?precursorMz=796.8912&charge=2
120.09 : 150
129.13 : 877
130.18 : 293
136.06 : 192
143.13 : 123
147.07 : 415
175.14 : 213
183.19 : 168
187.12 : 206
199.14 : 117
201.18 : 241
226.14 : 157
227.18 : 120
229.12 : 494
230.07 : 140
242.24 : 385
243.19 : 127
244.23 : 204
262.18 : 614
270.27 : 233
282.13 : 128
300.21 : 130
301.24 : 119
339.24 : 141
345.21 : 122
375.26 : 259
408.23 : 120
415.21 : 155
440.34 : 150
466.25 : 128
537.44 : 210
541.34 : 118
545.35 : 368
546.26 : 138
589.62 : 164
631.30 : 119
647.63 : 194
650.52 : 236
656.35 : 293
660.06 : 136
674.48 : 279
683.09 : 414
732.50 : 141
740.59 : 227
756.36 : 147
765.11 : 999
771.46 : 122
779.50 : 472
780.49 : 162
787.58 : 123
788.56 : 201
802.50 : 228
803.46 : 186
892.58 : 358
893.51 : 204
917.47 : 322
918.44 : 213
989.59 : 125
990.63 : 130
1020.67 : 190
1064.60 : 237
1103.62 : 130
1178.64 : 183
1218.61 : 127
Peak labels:
Imm-F: 120.09
y1-H2O: 129.13
y1: 147.07
a2: 201.18
b2: 229.12
y2: 262.18
b3-H2O: 282.13
b3: 300.21
y3: 375.26
b4: 415.21
y5: 545.35
y5 isotope: 546.26
y11++: 647.63
y6-H2O: 656.35
y6: 674.48
y12++: 683.09
y13++: 740.59
y7: 802.50
y8: 917.47
y8 isotope: 918.44
y9: 1064.60
y10: 1178.64
b11: 1218.61
Top candidate: LDADNFDKEGLLDK [0.99]
Monoisotopic mass: 1591.7730 Da
Error: -3.2 ppm
Cleavages seen: 12 of 13
Taxon: Exaiptasia diaphana

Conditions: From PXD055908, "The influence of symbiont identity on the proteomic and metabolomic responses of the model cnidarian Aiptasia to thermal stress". In terms of species, the sample is from Exaiptasia diaphana. Host fraction separated from symbionts by centrifugation, freeze-dried; proteins from metabolite-extraction pellet by filter-aided prep (SDC, reduction, alkylation, trypsin), C18 desalting; nanoLC C18 gradient, Orbitrap Fusion Lumos DDA top-20 HCD, ion-trap MS2. Sample conditions: material: host tissue fraction (symbionts removed). Proteolytic enzyme: trypsin. Fragmentation: HCD; instrument: Orbitrap Fusion Lumos. Fragment tolerance: 0.5 m/z.